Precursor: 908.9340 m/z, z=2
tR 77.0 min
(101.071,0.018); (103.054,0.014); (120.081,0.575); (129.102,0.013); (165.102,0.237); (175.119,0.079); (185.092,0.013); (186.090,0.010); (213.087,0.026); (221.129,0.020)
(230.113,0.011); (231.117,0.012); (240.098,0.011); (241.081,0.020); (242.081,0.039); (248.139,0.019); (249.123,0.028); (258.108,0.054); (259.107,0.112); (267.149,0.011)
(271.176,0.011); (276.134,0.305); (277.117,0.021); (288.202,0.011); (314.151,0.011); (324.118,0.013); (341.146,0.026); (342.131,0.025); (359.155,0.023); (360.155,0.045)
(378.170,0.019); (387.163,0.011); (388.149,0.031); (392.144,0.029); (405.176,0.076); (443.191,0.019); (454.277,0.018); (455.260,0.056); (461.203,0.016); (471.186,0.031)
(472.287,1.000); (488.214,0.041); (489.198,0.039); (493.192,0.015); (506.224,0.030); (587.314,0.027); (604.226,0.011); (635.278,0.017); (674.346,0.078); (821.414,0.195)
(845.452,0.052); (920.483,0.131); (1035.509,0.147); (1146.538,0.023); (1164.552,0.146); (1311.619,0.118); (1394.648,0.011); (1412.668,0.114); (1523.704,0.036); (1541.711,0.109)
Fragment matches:
y1	175.119
y2	288.202
y4	472.287
y5	587.314
y6	674.346
y7	821.414
y8	920.483
y9	1035.509
y10	1164.552
y11	1311.619
y12	1412.668
y13	1541.711
b2	276.134
b3	405.176
b4	506.224
y2-17	271.176
y4-18	454.277
y4-17	455.260
y10-18	1146.538
y12-18	1394.648
y13-18	1523.704
b2-17	259.107
b3-18	387.163
b3-17	388.149
b4-18	488.214
b4-17	489.198
b5-18	635.278
a2	248.139
internal PS	185.092
internal DP	213.087
internal TF-28	221.129
internal QE-28	230.113
internal QE-18	240.098
internal TF	249.123
internal QE	258.108
internal FE	277.117
internal QET-18	341.146
internal QET	359.155
internal FED	392.144
internal TFED	493.192
Q immonium	101.071
F immonium	120.081
Call: FQETFEDVFSDPSLR
Assignment confidence: 90%
Modifications: none | Chemical formula: C82H117N19O28 | Calculated monoisotopic mass: 1815.8315 Da | Cleavages seen: 12 of 14 | Species: Sus scrofa

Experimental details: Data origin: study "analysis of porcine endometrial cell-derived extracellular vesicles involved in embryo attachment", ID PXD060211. The biological source of the sample is Sus scrofa domesticus. Conditions of this sample: strain: primary endometrial cells; material: extracellular vesicles from cell culture medium; medium: DMEM without fetal bovine serum. The digest was prepared with trypsin. Measurements were performed with Q Exactive as the instrument.